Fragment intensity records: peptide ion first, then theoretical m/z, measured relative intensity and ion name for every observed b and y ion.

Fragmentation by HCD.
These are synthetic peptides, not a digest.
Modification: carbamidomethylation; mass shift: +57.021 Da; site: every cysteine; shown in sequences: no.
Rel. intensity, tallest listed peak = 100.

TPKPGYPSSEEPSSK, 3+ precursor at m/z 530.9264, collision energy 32
Mz 147.113 Int 4 = y1
Mz 199.108 Int 7 = b2
Mz 209.618 Int 4 = y4++
Mz 234.145 Int 10 = y2
Mz 321.177 Int 7 = y3
Mz 322.674 Int 6 = b6++
Mz 327.203 Int 7 = b3
Mz 371.200 Int 11 = b7++
Mz 414.716 Int 7 = b8++
Mz 418.230 Int 87 = y4
Mz 424.255 Int 1 = b4
Mz 458.232 Int 1 = b9++
Mz 474.219 Int 76 = y9++
Mz 481.277 Int 7 = b5
Mz 522.753 Int 2 = b10++
Mz 547.272 Int 21 = y5
Mz 555.751 Int 1 = y10++
Mz 632.788 Int 4 = y12++
Mz 644.340 Int 100 = b6
Mz 676.315 Int 16 = y6
Mz 696.836 Int 4 = y13++
Mz 745.362 Int 7 = y14++
Mz 763.347 Int 45 = y7
Mz 828.425 Int 3 = b8
Mz 850.379 Int 45 = y8
Mz 915.457 Int 1 = b9
Mz 947.432 Int 13 = y9
Mz 1264.569 Int 2 = y12

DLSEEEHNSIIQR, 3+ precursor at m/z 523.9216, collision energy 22
Mz 229.118 Int 12 = b2
Mz 316.150 Int 2 = b3
Mz 416.262 Int 3 = y3
Mz 498.765 Int 2 = y8++
Mz 563.286 Int 4 = y9++
Mz 627.807 Int 9 = y10++
Mz 671.323 Int 100 = y11++

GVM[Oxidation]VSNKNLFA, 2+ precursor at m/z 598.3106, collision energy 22
Mz 157.097 Int 6 = b2
Mz 237.123 Int 81 = y2
Mz 304.133 Int 34 = b3
Mz 350.207 Int 3 = y3
Mz 403.201 Int 8 = b4
Mz 423.711 Int 12 = b8++
Mz 480.253 Int 47 = b9++
Mz 490.233 Int 4 = b5
Mz 520.266 Int 26 = y9++
Mz 553.787 Int 39 = b10++
Mz 706.388 Int 6 = y6
Mz 732.371 Int 4 = b7
Mz 793.420 Int 22 = y7
Mz 846.414 Int 21 = b8
Mz 892.489 Int 18 = y8
Mz 959.498 Int 100 = b9
Mz 1039.524 Int 5 = y9

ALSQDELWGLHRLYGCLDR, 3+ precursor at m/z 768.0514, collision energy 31
Mz 175.119 Int 32 = y1
Mz 185.128 Int 38 = b2
Mz 272.160 Int 7 = b3
Mz 526.769 Int 6 = y8++
Mz 595.298 Int 10 = y9++
Mz 651.840 Int 4 = y10++
Mz 680.351 Int 35 = y11++
Mz 773.391 Int 53 = y12++
Mz 783.345 Int 4 = y6
Mz 829.933 Int 42 = y13++
Mz 894.454 Int 41 = y14++
Mz 896.429 Int 6 = y7
Mz 943.452 Int 10 = b8
Mz 951.968 Int 61 = y15++
Mz 1000.473 Int 5 = b9
Mz 1015.997 Int 23 = y16++
Mz 1059.513 Int 100 = y17++

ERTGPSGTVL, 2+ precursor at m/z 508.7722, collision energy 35
Mz 132.102 Int 32 = y1
Mz 231.170 Int 22 = y2
Mz 271.140 Int 3 = b5++
Mz 286.151 Int 7 = b2
Mz 314.656 Int 8 = b6++
Mz 343.167 Int 4 = b7++
Mz 387.199 Int 2 = b3
Mz 393.691 Int 8 = b8++
Mz 444.220 Int 12 = b4
Mz 541.273 Int 2 = b5
Mz 628.305 Int 18 = b6
Mz 685.326 Int 32 = b7
Mz 786.374 Int 100 = b8
Mz 885.442 Int 26 = b9

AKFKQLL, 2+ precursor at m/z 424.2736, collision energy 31
Mz 132.102 Int 100 = y1
Mz 200.139 Int 49 = b2
Mz 245.186 Int 25 = y2
Mz 302.184 Int 14 = b5++
Mz 347.208 Int 14 = b3
Mz 358.726 Int 17 = b6++
Mz 373.245 Int 28 = y3
Mz 388.755 Int 39 = y6++
Mz 475.303 Int 17 = b4
Mz 501.340 Int 35 = y4
Mz 603.361 Int 35 = b5
Mz 648.408 Int 75 = y5
Mz 716.445 Int 19 = b6

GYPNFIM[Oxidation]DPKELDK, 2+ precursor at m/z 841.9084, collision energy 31
Mz 147.113 Int 6 = y1
Mz 221.092 Int 2 = b2
Mz 262.140 Int 9 = y2
Mz 318.145 Int 1 = b3
Mz 375.224 Int 6 = y3
Mz 432.188 Int 1 = b4
Mz 504.266 Int 5 = y4
Mz 579.256 Int 6 = b5
Mz 626.318 Int 5 = y10++
Mz 683.340 Int 5 = y11++
Mz 692.340 Int 3 = b6
Mz 729.414 Int 46 = y6
Mz 731.866 Int 100 = y12++
Mz 813.398 Int 2 = y13++
Mz 844.441 Int 8 = y7
Mz 954.403 Int 2 = b8
Mz 991.477 Int 16 = y8
Mz 1104.561 Int 12 = y9
Mz 1251.629 Int 10 = y10
Mz 1365.672 Int 4 = y11
Mz 1462.725 Int 4 = y12

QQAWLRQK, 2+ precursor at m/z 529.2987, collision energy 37
Mz 147.113 Int 18 = y1
Mz 257.124 Int 9 = b2
Mz 275.171 Int 4 = y2
Mz 328.162 Int 6 = b3
Mz 365.722 Int 7 = y5++
Mz 392.217 Int 5 = b6++
Mz 401.240 Int 7 = y6++
Mz 431.272 Int 33 = y3
Mz 456.246 Int 37 = b7++
Mz 544.357 Int 58 = y4
Mz 730.436 Int 53 = y5
Mz 801.473 Int 100 = y6
Mz 911.485 Int 5 = b7
Mz 929.532 Int 10 = y7

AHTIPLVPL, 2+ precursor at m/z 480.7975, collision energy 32
Mz 132.102 Int 1 = y1
Mz 209.103 Int 9 = b2
Mz 229.155 Int 100 = y2
Mz 310.151 Int 17 = b3
Mz 328.223 Int 1 = y3
Mz 423.235 Int 11 = b4
Mz 520.288 Int 2 = b5
Mz 633.372 Int 7 = b6
Mz 732.440 Int 5 = b7

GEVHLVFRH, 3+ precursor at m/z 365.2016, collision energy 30
Mz 156.077 Int 37 = y1
Mz 187.071 Int 28 = b2
Mz 230.127 Int 4 = y3++
Mz 279.661 Int 5 = y4++
Mz 312.178 Int 12 = y2
Mz 336.203 Int 56 = y5++
Mz 404.732 Int 90 = y6++
Mz 423.199 Int 10 = b4
Mz 454.267 Int 16 = y7++
Mz 459.246 Int 61 = y3
Mz 536.283 Int 4 = b5
Mz 558.315 Int 76 = y4
Mz 671.399 Int 100 = y5
Mz 808.458 Int 5 = y6

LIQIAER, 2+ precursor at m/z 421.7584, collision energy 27
Mz 175.119 Int 9 = y1
Mz 227.175 Int 16 = b2
Mz 304.162 Int 4 = y2
Mz 308.674 Int 3 = y5++
Mz 355.234 Int 8 = b3
Mz 365.216 Int 3 = y6++
Mz 375.199 Int 21 = y3
Mz 488.283 Int 33 = y4
Mz 616.341 Int 100 = y5
Mz 729.425 Int 8 = y6